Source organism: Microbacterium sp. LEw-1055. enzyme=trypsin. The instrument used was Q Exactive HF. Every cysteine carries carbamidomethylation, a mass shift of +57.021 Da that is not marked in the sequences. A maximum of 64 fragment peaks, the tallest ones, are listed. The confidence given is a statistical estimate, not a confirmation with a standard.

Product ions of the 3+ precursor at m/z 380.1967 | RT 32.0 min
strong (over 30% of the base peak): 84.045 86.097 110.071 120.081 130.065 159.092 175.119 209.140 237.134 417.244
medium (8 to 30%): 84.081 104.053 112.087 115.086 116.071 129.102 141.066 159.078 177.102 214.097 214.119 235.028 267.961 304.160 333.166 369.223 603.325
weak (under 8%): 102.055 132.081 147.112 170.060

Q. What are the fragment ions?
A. 175.119 = y1 | 304.160 = y2 | 417.244 = y3 | 603.325 = y4 | 237.134 = b2 | 333.166 = b3-H2O | 209.140 = a2 | 214.119 = int VN | 84.045 = imm E-H2O | 86.097 = imm L/I | 102.055 = imm E | 110.071 = imm H | 112.087 = imm R-NH3 | 159.092 = imm W

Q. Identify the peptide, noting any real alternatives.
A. HVNGQWLER 99%

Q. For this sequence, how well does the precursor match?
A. m/z (calc) = 380.1966; error = +0.3 ppm.

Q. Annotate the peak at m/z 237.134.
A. Peak at m/z 237.134, assigned b2: the first 2 residues (HV), charge 1+.

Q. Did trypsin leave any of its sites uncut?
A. Missed cleavages: none.

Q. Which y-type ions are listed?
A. y1, y2, y3 and y4.